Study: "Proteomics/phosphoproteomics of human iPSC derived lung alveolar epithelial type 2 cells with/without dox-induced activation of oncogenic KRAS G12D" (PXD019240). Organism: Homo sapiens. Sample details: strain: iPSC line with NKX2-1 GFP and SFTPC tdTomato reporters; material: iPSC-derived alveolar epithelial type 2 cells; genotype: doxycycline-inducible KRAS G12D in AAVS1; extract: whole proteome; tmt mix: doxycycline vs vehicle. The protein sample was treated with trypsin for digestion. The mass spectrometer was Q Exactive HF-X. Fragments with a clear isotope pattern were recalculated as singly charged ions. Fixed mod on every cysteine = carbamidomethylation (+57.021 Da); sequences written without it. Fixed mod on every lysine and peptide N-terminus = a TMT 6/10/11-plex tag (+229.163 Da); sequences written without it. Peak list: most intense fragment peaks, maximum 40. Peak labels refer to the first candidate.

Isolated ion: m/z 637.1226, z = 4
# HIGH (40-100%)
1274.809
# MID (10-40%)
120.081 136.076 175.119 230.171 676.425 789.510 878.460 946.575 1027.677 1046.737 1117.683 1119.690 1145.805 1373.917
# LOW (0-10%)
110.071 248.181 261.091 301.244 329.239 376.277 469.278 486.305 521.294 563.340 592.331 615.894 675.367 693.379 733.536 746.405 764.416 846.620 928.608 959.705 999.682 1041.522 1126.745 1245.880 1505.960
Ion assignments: y1+ +K 376.277; y2+ +K 733.536; y3+ +L 846.620; y4+ +L 959.705; y5+ +S 1046.737; y6+ +V 1145.805; y8+ +EV 1373.917; b3+ +YGA 521.294; b4+ +A 592.331; b5+ +T 693.379; b6+ +A 764.416; b7+ +N 878.460; b8+ +Y 1041.522; b5-H2O+ 675.367; b6-H2O+ 746.405; imm. Y 136.076; cleaved tag 230.171
Match: YGAATANYMEVVSLLKK
Estimated probability: 99%
Modifications: only the fixed ones; Cleavages seen: 13 of 16; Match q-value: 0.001; Taxon: Homo sapiens; Observed mass: 2544.461 Da